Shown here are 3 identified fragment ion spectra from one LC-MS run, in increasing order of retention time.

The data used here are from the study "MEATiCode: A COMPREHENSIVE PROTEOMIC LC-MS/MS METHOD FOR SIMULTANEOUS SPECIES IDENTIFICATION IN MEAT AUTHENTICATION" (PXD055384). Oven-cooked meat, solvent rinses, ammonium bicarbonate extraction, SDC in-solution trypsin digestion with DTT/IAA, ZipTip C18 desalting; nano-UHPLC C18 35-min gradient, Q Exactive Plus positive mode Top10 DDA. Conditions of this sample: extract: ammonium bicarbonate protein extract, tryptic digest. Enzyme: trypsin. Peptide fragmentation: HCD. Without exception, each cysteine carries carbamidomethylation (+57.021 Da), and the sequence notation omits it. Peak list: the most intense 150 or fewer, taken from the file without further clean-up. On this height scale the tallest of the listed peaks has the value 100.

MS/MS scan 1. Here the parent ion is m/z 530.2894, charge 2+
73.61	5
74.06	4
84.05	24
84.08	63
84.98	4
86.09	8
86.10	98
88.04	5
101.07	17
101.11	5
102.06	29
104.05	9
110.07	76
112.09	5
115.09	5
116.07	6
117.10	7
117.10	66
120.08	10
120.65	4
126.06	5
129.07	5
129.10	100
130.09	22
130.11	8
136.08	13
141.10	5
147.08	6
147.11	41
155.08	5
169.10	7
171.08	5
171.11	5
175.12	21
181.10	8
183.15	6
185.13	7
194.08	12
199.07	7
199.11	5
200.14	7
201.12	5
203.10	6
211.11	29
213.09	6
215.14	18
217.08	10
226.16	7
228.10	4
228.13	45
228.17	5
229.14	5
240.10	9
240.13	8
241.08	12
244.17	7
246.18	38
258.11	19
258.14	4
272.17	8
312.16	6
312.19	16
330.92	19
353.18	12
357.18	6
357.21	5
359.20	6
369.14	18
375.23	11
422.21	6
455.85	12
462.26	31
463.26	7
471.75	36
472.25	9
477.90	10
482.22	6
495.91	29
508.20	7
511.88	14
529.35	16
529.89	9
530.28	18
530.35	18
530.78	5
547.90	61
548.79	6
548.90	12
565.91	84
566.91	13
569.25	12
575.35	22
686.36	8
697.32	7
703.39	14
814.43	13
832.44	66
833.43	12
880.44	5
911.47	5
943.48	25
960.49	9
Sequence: VQEQLSEVK
Match confidence: 0.99
Not ruled out: none in contention
Explained intensity: 46%; From protein: Nebulin (NEB, A0A8V0Y490); Neutral mass: 1058.564 Da
Assigned peaks:
y1-H2O 129.10
Imm-L/I 86.10
y7 832.44
Imm-K-NH3 84.08
b2 228.13
y1 147.11
y2 246.18
y8-H2O(2+) 471.75
y4 462.26
Imm-E 102.06
b2-NH3 211.11
y8-NH3 943.48
Imm-E-H2O 84.05
y5 575.35
y1-NH3 130.09
Imm-Q 101.07
y6 703.39
y7-H2O 814.43
y3 375.23
y8-H2O(2+) M+1 472.25
y1-H2O M+1 130.11
a2 200.14
y4 M+1 463.26
b3 357.18
b2 M+1 229.14
y2-H2O 228.17
Imm-K 101.11
y3-H2O 357.21

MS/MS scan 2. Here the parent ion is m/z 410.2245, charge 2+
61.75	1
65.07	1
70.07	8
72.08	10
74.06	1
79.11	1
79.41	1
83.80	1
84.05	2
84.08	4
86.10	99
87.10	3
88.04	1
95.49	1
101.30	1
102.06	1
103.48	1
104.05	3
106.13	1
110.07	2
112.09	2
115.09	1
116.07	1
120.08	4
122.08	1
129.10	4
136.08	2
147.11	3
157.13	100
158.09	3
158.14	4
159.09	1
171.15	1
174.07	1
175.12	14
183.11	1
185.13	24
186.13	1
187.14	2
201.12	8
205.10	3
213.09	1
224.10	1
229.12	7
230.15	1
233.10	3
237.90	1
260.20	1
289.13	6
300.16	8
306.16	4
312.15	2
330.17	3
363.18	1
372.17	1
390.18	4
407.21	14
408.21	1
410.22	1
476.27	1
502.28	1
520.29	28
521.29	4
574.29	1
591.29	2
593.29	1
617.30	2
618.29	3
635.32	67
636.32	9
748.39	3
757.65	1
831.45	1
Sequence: ALDLTMR
Match confidence: 0.90
Not ruled out: none in contention
Explained intensity: 86%; Neutral mass: 818.434 Da
Assigned peaks:
a2 157.13
Imm-L/I 86.10
y5 635.32
y4 520.29
b2 185.13
y3 407.21
y1 175.12
y5 M+1 636.32
b3 300.16
LD-CO internal 201.12
LD internal 229.12
y2-NH3 289.13
y3-NH3 390.18
y4 M+1 521.29
y2 306.16
a2 M+1 158.14
Imm-M 104.05
TM-CO internal 205.10
y1-NH3 158.09
y5-NH3 618.29
DLT internal 330.17
TM internal 233.10
Imm-L/I M+1 87.10
y5-H2O 617.30
DLT-H2O internal 312.15
Imm-R-NH3 112.09
Imm-T 74.06
Imm-D 88.04
y3 M+1 408.21
y4-H2O 502.28
b2 M+1 186.13

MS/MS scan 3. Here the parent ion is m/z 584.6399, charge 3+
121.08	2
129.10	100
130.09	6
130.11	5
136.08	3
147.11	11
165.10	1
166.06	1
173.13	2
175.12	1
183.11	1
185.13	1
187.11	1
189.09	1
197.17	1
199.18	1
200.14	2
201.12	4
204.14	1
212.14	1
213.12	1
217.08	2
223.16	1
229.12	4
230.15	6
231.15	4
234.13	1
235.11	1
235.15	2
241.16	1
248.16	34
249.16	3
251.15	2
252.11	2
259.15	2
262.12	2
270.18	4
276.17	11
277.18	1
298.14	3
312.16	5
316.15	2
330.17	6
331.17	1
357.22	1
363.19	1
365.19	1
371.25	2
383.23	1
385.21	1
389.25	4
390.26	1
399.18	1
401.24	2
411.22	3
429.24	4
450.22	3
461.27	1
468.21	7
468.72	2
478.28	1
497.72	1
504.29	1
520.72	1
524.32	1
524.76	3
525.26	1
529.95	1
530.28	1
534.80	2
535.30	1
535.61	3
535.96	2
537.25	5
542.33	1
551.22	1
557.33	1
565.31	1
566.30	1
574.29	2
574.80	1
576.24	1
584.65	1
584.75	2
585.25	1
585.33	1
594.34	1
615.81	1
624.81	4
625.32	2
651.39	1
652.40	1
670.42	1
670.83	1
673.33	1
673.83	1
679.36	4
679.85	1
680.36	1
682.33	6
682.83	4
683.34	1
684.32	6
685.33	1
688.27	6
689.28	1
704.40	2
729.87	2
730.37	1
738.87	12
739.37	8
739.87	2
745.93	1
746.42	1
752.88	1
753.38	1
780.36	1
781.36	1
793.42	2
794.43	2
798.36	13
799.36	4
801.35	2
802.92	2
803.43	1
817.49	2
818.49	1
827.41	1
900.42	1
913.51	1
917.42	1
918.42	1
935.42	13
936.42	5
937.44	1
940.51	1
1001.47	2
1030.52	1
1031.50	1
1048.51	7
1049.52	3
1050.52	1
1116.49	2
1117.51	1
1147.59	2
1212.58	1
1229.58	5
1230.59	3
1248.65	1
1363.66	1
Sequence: FKLDTVLHNFSSDTK
Match confidence: 0.99
Not ruled out: none in contention
Explained intensity: 75%; Neutral mass: 1750.898 Da
Assigned peaks:
y1-H2O 129.10
y2 248.16
y8 935.42
y7 798.36
y13(2+) 738.87
b2 276.17
y1 147.11
y13(2+) M+1 739.37
y9 1048.51
y8(2+) 468.21
LDT internal 330.17
y1-NH3 130.09
y12(2+) 682.33
y6 684.32
y2-H2O 230.15
y5 537.25
y1-H2O M+1 130.11
LDT-H2O internal 312.16
y8 M+1 936.42
LD internal 229.12
LDTV internal 429.24
y11(2+) 624.81
y7 M+1 799.36
TV internal 201.12
b3 389.25
y12(2+) M+1 682.83
DTV-H2O internal 298.14
y9(2+) 524.76
y2 M+1 249.16
y9 M+1 1049.52
y14(3+) 535.61
y4 450.22
DTV internal 316.15
TV-CO internal 173.13
LH internal 251.15
y13(2+) M+2 739.87
HN internal 252.11
DT internal 217.08
b2-NH3 259.15
y10(2+) 574.29
y11(2+) M+1 625.32
y13-H2O(2+) 729.87
b9(2+) 534.80
y14(2+) 802.92
y8(2+) M+1 468.72
b3-H2O 371.25
NF internal 262.12
b6 704.40
y13-H2O(2+) M+1 730.37
y3 363.19
b2 M+1 277.18
y9(2+) M+1 525.26
KLD internal 357.22
b4 504.29
NF-CO internal 234.13
TV-H2O internal 183.11
b3 M+1 390.26
LDT internal M+1 331.17
y10(2+) M+1 574.80
b9(2+) M+1 535.30
HNF internal 399.18
FS internal 235.11
y11-H2O(2+) 615.81
LH-CO internal 223.16
DT-CO internal 189.09
y9 M+2 1050.52
y12 1363.66
LHN internal 365.19